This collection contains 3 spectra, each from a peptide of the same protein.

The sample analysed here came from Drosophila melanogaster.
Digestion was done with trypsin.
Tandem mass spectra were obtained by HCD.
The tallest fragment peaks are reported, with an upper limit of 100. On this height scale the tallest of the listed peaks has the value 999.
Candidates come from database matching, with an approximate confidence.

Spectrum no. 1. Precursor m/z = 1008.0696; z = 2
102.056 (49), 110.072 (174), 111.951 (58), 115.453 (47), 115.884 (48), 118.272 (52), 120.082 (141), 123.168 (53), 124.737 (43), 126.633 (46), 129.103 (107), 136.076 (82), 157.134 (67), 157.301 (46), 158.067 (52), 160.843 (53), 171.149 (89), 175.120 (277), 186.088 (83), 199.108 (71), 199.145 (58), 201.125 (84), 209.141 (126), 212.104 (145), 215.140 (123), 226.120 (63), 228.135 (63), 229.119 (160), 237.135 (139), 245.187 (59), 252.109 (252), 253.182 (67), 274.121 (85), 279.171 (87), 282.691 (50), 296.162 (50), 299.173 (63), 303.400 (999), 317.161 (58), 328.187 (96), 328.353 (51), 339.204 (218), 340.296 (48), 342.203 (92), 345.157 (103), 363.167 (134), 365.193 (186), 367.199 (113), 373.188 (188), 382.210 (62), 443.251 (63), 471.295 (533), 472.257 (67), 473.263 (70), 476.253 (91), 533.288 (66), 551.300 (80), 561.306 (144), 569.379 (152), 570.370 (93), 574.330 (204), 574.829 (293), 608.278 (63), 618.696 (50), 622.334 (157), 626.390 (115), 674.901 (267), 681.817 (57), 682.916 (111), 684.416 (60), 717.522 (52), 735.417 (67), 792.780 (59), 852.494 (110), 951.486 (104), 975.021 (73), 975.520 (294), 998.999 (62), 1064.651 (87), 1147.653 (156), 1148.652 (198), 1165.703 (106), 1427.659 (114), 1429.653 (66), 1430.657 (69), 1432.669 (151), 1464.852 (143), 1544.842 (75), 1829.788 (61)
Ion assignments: [(471.295, "y4"), (570.370, "y5"), (1064.651, "y10"), (1165.703, "y11"), (1464.852, "y14"), (252.109, "b2"), (365.193, "b3"), (551.300, "b5"), (622.334, "b6"), (735.417, "b7"), (951.486, "b9"), (476.253, "b9++"), (1544.842, "b15"), (129.103, "y1-H2O"), (1148.652, "y11-NH3"), (574.829, "y11-NH3++"), (533.288, "b5-H2O"), (299.173, "int(QGL)"), (110.072, "imm(H)")]
Top candidate: HNISVAIDTPQGLVVPNIK (high, 99%)

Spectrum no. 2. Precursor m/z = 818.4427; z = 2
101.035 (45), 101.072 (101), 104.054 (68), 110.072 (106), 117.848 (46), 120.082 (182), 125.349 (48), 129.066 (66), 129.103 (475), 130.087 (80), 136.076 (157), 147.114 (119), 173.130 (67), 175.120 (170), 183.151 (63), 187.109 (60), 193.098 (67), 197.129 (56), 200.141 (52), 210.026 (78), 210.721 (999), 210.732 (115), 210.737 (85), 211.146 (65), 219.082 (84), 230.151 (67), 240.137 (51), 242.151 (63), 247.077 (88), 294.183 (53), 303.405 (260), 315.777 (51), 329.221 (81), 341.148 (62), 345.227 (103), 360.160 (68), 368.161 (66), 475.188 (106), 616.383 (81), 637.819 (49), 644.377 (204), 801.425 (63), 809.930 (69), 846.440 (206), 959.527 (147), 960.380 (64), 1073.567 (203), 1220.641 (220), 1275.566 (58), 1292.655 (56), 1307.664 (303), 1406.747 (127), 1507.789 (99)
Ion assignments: [(175.120, "y1"), (345.227, "y3"), (644.377, "y6"), (846.440, "y8"), (959.527, "y9"), (1073.567, "y10"), (1220.641, "y11"), (1307.664, "y12"), (1406.747, "y13"), (1507.789, "y14"), (230.151, "b2"), (329.221, "b3"), (637.819, "b12-NH3++"), (809.930, "parent-NH3++"), (120.082, "imm(F)")]
Top candidate: KTVSFNLSDIGEGIR (high, 99%)

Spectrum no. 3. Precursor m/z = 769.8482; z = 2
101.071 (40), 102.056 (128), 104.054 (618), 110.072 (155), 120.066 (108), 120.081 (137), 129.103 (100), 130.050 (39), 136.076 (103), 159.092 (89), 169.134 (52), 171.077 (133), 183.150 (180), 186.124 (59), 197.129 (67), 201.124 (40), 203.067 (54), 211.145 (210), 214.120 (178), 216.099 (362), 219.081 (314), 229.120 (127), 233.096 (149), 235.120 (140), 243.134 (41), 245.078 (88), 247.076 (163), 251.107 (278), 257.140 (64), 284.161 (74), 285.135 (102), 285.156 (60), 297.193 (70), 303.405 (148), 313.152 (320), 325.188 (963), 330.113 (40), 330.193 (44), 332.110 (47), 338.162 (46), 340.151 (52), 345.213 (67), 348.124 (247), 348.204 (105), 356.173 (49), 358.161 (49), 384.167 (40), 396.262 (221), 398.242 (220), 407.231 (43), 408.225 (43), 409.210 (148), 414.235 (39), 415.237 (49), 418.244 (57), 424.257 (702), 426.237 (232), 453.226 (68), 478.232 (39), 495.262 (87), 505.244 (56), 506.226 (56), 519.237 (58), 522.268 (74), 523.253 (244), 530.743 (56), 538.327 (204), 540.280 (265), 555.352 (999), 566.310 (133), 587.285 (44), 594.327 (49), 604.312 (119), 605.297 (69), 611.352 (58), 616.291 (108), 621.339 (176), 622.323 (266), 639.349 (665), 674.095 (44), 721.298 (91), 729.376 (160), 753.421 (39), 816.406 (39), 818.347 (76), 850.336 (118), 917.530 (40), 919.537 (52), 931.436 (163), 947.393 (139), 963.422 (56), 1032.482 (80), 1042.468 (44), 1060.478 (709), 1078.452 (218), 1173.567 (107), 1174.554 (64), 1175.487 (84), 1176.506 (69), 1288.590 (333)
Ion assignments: [(120.066, "y1"), (251.107, "y2"), (211.145, "b2"), (348.204, "b3"), (566.310, "b5"), (729.376, "b6"), (816.406, "b7"), (931.436, "b8"), (1060.478, "b9"), (530.743, "b9++"), (1173.567, "b10"), (587.285, "b10++"), (1288.590, "b11"), (102.056, "y1-H2O"), (233.096, "y2-H2O"), (348.124, "y3-H2O"), (330.193, "b3-H2O"), (1042.468, "b9-H2O"), (183.150, "a2"), (1032.482, "a9"), (332.110, "int(SDE)"), (340.151, "int(DEI-H2O)"), (356.173, "int(HFA)"), (358.161, "int(DEI)"), (453.226, "int(PHFA)"), (519.237, "int(HFAY)"), (616.291, "int(PHFAY)"), (104.054, "imm(M)"), (110.072, "imm(H)"), (120.081, "imm(F)"), (136.076, "imm(Y)")]
Top candidate: IPHFAYSDEIDMT (high, 99%)

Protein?
Dihydrolipoamide acetyltransferase component of pyruvate dehydrogenase complex (Dbct, Q9VXY3).

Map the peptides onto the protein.
KTVSFNLSDIGEGIR (37-51), IPHFAYSDEIDMT (254-266), HNISVAIDTPQGLVVPNIK (324-342).

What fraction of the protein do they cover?
Coverage by residue: 47 of 462 (10%).